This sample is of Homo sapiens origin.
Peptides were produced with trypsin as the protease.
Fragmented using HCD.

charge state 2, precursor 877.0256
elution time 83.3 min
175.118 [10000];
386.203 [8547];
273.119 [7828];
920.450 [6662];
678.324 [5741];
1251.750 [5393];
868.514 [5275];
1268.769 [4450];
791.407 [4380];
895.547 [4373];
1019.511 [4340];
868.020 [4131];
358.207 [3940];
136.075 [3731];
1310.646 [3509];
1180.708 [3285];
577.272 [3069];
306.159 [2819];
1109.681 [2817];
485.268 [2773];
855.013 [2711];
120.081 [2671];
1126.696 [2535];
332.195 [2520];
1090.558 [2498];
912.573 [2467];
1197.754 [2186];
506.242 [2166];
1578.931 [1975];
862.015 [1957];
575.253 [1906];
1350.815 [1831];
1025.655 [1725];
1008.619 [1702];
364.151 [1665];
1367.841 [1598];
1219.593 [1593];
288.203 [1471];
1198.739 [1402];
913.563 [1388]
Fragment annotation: 175.12 [y1], 273.12 [b3], 288.20 [y2], 358.21 [a4], 386.20 [b4], 485.27 [b5], 868.02 [p-H2O++], 868.51 [p-NH3++], 895.55 [y8-NH3], 912.57 [y8], 1008.62 [y9-NH3], 1025.66 [y9], 1109.68 [y10-NH3], 1126.70 [y10], 1180.71 [y11-NH3], 1197.75 [y11], 1251.75 [y12-NH3], 1268.77 [y12], 1350.82 [y13-NH3], 1367.84 [y13], 1578.93 [b16]
Peptide matches:
#1 SANLVAATLGAILNRLR | 0.99
Mods: none | Error: -0.2 ppm | Bond coverage: 9 of 16 | Protein match: Hexokinase-1 (HK1, P19367) | Species: Homo sapiens | Order taken from the database: S1-N3, G10-R15